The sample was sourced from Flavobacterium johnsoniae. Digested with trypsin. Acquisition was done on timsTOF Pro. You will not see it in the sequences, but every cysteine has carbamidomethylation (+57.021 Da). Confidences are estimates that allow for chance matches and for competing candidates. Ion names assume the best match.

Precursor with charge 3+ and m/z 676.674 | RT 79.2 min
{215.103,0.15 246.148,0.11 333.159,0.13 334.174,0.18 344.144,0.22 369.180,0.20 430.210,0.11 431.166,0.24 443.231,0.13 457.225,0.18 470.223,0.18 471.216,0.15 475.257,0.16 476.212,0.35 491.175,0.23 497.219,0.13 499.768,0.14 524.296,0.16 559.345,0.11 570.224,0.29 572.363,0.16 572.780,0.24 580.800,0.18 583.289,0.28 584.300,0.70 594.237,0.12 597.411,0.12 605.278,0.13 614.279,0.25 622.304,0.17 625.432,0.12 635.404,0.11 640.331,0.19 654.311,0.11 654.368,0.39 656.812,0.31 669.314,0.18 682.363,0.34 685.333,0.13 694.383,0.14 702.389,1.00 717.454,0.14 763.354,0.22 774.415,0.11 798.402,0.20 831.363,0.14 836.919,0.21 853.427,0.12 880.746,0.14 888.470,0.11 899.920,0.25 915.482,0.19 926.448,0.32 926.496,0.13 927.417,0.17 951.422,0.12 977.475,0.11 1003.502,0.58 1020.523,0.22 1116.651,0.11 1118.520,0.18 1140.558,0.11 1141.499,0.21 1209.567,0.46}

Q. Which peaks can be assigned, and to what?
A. 344.144 [internal VDE], 457.225 [internal IVDE], 470.223 [b4], 476.212 [y4], 583.289 [b5], 605.278 [b11-H2O(2+)], 614.279 [b11(2+)], 654.368 [a6], 682.363 [b6], 702.389 [y6], 888.470 [y8], 926.448 [b8], 1003.502 [y9], 1209.567 [b11-H2O]

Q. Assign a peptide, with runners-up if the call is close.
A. HNFAIVDEVDSVLIDDAR
Estimated confidence: very strong

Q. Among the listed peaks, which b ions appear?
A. b4, b5, b6, b8 and b11.

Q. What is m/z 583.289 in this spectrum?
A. m/z 583.289, ion b5, the first 5 residues (HNFAI), charge 1+.

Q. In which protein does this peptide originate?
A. Protein translocase subunit SecA (secA, A0A1M5JL05), residues 294 to 311.

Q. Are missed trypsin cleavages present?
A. No, none.